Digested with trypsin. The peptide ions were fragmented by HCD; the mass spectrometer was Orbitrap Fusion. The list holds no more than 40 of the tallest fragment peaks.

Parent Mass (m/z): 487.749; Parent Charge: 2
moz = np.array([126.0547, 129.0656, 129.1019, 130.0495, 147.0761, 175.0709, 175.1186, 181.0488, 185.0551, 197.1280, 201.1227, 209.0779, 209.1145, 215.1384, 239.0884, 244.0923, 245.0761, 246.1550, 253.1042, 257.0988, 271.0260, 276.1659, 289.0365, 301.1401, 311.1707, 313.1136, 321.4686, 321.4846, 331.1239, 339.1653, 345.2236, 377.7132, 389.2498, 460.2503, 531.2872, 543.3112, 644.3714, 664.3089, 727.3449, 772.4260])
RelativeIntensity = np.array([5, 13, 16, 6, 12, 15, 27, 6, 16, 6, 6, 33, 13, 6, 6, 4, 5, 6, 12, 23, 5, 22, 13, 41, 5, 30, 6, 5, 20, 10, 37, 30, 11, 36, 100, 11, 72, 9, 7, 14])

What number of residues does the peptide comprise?
It contains 9 residues.

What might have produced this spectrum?
DSQIADVAR (prob. 99%)

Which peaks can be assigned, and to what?
a2+ (175.07); y1+ (175.12); b2-H2O+ (185.06); y2+ (246.16); b3-H2O+ (313.11); b3+ (331.12); y3+ (345.22); y7-H2O++ (377.71); y4+ (460.25); y5+ (531.29); y6+ (644.37); y7+ (772.43)